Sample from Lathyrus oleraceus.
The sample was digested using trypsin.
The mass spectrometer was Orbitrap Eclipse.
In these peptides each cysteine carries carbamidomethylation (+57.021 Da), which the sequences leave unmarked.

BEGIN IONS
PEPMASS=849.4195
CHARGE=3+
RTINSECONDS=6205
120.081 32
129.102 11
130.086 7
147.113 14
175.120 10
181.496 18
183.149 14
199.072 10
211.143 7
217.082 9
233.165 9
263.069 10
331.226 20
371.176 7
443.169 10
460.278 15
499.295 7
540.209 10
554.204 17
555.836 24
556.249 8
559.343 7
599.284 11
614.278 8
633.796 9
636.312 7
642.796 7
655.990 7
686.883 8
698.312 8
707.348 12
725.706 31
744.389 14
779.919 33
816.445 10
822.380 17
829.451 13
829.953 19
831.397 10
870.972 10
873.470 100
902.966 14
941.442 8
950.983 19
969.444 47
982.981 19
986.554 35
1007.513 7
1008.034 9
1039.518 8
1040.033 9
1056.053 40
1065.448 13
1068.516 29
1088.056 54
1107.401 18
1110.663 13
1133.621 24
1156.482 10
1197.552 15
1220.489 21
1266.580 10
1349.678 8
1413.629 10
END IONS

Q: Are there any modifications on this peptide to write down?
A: No reportable modification.

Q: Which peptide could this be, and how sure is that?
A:
1. NGDVHLADFVESEFLGEQVEAIK, 0.99

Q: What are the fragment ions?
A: 147.11 is y1, 460.28 is y4, 559.34 is y5, 816.45 is y7, 873.47 is y8, 986.55 is y9, 1133.62 is y10, 636.31 is b6, 707.35 is b7, 822.38 is b8, 969.44 is b9, 1068.52 is b10, 1197.55 is b11, 599.28 is b11^2, 642.80 is b12^2, 1413.63 is b13, 129.10 is y1-H2O, 130.09 is y1-NH3, 1266.58 is b12-H2O, 633.80 is b12-H2O^2, 698.31 is b13-H2O^2, 199.07 is internal ES-H2O, 217.08 is internal ES, 120.08 is imm(F)